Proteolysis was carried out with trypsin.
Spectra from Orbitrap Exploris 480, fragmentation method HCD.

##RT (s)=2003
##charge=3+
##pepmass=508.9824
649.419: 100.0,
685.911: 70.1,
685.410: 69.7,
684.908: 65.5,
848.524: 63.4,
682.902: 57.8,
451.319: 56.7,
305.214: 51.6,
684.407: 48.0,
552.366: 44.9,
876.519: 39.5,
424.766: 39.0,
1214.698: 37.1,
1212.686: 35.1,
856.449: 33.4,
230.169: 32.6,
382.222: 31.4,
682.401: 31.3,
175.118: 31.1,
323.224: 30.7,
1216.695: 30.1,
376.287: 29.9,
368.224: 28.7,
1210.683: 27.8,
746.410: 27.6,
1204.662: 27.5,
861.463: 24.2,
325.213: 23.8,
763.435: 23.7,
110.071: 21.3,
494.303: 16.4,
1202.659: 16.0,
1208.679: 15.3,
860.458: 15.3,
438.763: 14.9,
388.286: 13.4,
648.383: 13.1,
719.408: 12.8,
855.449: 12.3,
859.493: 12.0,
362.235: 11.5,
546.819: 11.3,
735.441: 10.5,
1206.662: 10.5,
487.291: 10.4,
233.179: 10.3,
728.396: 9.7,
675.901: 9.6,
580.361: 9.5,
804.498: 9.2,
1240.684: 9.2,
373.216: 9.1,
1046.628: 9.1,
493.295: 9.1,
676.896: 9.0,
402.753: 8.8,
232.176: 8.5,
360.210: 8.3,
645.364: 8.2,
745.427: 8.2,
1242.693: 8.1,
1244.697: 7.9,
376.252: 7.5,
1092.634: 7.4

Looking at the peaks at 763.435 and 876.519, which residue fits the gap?
Observed difference: 113.084. Matching residue: leucine or isoleucine (L/I). Residue mass: 113.084.

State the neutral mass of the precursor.
Subtract 1.00728 from the m/z and multiply the result by 3: 1523.925 Da.

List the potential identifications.
(tmtpro)-RNSTIPTK(tmtpro)
Assignment confidence: 98%

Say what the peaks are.
451.319 y1+ +K(tmtpro), 552.366 y2+ +T, 649.419 y3+ +P, 325.213 y3++, 763.435 b4+, 382.222 b4++, 876.519 b5+ +I, 438.763 b5++, 487.291 b6++ +P, 645.364 b3-NH3+, 745.427 b4-H2O+, 746.410 b4-NH3+, 373.216 b4-H2O++, 859.493 b5-NH3+, 735.441 a4+, 848.524 a5+, 305.214 cleaved tag